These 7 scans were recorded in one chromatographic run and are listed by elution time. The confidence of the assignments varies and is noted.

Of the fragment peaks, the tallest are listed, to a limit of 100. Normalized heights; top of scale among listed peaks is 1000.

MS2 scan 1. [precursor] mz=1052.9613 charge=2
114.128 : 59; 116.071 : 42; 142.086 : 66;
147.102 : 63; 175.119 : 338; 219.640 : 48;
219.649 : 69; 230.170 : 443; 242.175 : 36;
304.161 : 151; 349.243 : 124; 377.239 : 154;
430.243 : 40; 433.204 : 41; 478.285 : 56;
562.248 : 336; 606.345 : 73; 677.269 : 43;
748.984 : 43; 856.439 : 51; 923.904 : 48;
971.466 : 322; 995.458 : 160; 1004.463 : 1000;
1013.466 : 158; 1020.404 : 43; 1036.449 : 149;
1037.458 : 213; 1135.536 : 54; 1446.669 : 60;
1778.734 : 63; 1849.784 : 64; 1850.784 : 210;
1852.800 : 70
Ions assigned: y1 175.12; intact tag 230.17; y2 304.16; a1 349.24; b1 377.24; y3 433.20; b2 478.29; y4 562.25; b3 606.35; y5 677.27; b5 856.44; b6 971.47; y8-H3PO4 1036.45
Top candidate: [+229.1629]-FTQSYDYLT[+79.9663]DEEER
Chance of being right: 85%
Other possibilities: [+229.1629]-FTQSYDY[+79.9663]LTDEEER (confidence 5%)
Localization is not certain.

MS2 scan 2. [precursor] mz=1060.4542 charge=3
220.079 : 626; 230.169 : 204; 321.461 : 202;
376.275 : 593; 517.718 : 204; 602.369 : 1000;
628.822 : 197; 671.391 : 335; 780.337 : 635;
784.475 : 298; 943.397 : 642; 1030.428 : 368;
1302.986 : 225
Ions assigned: intact tag 230.17; y1 376.28; y3 602.37; y4-H3PO4 671.39; b5 780.34; y5-H3PO4 784.48; b6 943.40; b7 1030.43
Top candidate: [+229.1629]-SSC[+57.0215]SEYSPS[+79.9663]IESDPEGFEIS[+79.9663]PEK[+229.1629]
Chance of being right: 50%
Other possibilities: [+229.1629]-SSC[+57.0215]SEYSPSIES[+79.9663]DPEGFEIS[+79.9663]PEK[+229.1629] (confidence 35%)
Localization is not certain.

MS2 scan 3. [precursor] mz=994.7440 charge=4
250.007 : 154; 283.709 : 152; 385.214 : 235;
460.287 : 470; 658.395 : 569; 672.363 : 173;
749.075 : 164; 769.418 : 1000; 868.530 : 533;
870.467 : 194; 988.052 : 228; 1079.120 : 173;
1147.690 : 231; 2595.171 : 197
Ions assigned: y7^2 385.21; y4 460.29; b4 658.40; y6 672.36; y7 769.42; b6 868.53; y8 870.47; b17-H3PO4^2 988.05; b9-H3PO4 1147.69
Top candidate: [+229.1629]-SVIEPLPVT[+79.9663]PTRDVATSPIS[+79.9663]PTENNTTPPDALTR
Chance of being right: 25%
Other possibilities: [+229.1629]-SVIEPLPVTPTRDVATS[+79.9663]PIS[+79.9663]PTENNTTPPDALTR (confidence 10%); [+229.1629]-SVIEPLPVT[+79.9663]PTRDVATS[+79.9663]PISPTENNTTPPDALTR (confidence 5%)
Localization is not certain.

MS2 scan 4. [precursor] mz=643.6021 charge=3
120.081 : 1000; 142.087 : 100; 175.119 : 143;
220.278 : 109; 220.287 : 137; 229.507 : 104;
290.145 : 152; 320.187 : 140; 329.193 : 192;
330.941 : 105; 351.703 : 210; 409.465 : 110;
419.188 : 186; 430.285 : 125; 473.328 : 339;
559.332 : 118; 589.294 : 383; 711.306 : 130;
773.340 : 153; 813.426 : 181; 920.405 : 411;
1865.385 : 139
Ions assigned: F immonium 120.08; y1 175.12; y2 290.15; y3 419.19; b2 430.29; b3 559.33; y5 589.29; y7-H3PO4 773.34; b6-H3PO4 813.43; y8-H3PO4 920.41
Top candidate: [+229.1629]-ISES[+79.9663]GQFS[+79.9663]DGLEDR
Chance of being right: 99%

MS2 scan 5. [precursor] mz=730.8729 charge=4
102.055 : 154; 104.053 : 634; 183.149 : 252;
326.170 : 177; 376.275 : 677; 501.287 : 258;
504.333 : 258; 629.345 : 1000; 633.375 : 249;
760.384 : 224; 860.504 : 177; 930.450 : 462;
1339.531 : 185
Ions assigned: E immonium 102.06; M immonium 104.05; int PID 326.17; y1 376.28; b3 501.29; y2 504.33; b4 629.35; y3 633.38; b5 760.38; y5 860.50; b7-H3PO4 930.45
Top candidate: [+229.1629]-AAEQMS[+79.9663]TLPIDAPSPLENLEQK[+229.1629]
Chance of being right: 50%
Other possibilities: [+229.1629]-AAEQMSTLPIDAPS[+79.9663]PLENLEQK[+229.1629] (confidence 25%); [+229.1629]-AAEQMST[+79.9663]LPIDAPSPLENLEQK[+229.1629] (confidence 15%)
Localization is not certain.

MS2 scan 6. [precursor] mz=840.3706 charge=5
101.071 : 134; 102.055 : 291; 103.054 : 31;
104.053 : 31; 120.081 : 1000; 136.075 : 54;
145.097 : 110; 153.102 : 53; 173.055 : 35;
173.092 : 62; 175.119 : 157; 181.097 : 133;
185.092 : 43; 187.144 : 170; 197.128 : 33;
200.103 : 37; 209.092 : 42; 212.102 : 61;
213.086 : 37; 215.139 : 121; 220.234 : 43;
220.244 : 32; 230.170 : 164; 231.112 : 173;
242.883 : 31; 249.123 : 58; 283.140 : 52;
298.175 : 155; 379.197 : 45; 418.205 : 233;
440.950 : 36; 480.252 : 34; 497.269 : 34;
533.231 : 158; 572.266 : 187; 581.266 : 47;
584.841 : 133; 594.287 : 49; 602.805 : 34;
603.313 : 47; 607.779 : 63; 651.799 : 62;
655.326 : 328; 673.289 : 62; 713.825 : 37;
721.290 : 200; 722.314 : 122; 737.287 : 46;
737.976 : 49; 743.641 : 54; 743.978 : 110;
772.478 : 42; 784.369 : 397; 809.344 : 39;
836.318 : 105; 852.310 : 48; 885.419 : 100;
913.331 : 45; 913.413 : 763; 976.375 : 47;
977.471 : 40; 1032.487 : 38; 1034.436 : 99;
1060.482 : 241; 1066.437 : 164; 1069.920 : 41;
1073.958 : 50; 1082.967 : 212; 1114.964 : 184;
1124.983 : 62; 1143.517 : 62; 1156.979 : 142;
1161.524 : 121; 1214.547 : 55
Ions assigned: Q immonium 101.07; E immonium 102.06; M immonium 104.05; F immonium 120.08; Y immonium 136.08; int TA-CO 145.10; int DG 173.06; int TA 173.09; y1 175.12; int TI-CO 187.14; int TI-H2O 197.13; int AQ 200.10; int TI 215.14; intact tag 230.17; int FT-H2O 231.11; int FT 249.12; y3 418.21; y4 533.23; b3 655.33; y6 721.29; y17^3 743.64; y17^3+i 743.98; b4 784.37; y7 836.32; a5 885.42; b5 913.41; y9-CH4SO 976.38; int PEK[+229.1629]YDD 977.47; a6 1032.49; y16-CH4SO^2 1034.44; b6 1060.48; y16^2 1066.44; y17-CH4SO^2 1082.97; y17^2 1114.96; b7-H2O 1143.52; b7 1161.52; b8-H2O 1214.55
Top candidate: [+229.1629]-YFDEEFTAQTITIT[+79.9663]PPEK[+229.1629]YDDDGM[+15.9949]DGMDNER
Chance of being right: 50%
Other possibilities: [+229.1629]-YFDEEFTAQT[+79.9663]ITITPPEK[+229.1629]YDDDGM[+15.9949]DGMDNER (confidence 20%); [+229.1629]-YFDEEFTAQTIT[+79.9663]ITPPEK[+229.1629]YDDDGM[+15.9949]DGMDNER (confidence 15%)
Localization is not certain.

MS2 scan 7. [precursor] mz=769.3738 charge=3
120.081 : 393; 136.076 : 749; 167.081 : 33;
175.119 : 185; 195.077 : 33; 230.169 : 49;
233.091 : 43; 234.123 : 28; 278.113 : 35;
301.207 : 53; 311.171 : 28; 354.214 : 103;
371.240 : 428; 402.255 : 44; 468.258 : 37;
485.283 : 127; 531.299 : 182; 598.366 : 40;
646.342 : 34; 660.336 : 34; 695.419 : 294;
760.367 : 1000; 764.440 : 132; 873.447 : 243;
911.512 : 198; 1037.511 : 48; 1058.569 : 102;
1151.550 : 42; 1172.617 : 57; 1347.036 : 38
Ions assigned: F immonium 120.08; Y immonium 136.08; y1 175.12; intact tag 230.17; int YN 278.11; b1 301.21; int NPV 311.17; y3-NH3 354.21; y3 371.24; b2 402.26; y4-NH3 468.26; y4 485.28; b3 531.30; y5 598.37; y6 695.42; b5 760.37; y7-H3PO4 764.44; b6 873.45; y8-H3PO4 911.51; y9-H3PO4 1058.57; y10-H3PO4 1172.62
Top candidate: [+229.1629]-ATENDIYNFFS[+79.9663]PLNPVR
Chance of being right: 99%

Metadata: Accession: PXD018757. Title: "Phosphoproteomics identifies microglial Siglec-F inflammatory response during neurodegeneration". Biological source: Mus musculus. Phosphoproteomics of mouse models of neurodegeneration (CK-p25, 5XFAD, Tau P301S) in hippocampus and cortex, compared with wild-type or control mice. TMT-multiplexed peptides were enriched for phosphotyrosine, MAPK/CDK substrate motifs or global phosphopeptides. The sample: method: TMT labelled, phosphopeptide enrichment, LC-MS/MS. The proteins underwent trypsin digestion. These are HCD spectra.